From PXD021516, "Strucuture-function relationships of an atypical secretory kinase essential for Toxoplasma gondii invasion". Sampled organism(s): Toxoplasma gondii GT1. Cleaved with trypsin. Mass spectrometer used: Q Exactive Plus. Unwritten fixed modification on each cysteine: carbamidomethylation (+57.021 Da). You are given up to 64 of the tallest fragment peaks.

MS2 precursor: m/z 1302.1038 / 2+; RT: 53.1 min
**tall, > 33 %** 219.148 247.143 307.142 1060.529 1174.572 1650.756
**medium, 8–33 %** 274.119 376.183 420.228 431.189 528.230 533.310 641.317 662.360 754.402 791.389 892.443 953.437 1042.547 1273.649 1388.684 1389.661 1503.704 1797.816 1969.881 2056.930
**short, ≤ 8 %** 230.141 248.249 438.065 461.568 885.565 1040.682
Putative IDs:
1. FVEATSGNFFDDVNPATEELICK (confidence 99%)
Mods: only the fixed ones; Chemical formula: C115H171N27O40S; Calculated mass: 2602.1897 Da; Bond coverage: 15 of 22; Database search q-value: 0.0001; Taxon: Toxoplasma gondii; Observed mass: 2602.193 Da
Identified fragments: 219.148 a2, 247.143 b2, 274.119 internal-IC, 307.142 y2, 376.183 b3, 420.228 y3, 528.230 internal-PATEE, 533.310 y4, 662.360 y5, 791.389 y6, 892.443 y7, 953.437 b9, 1060.529 y9, 1174.572 y10, 1273.649 y11, 1388.684 y12, 1503.704 y13, 1650.756 y14, 1797.816 y15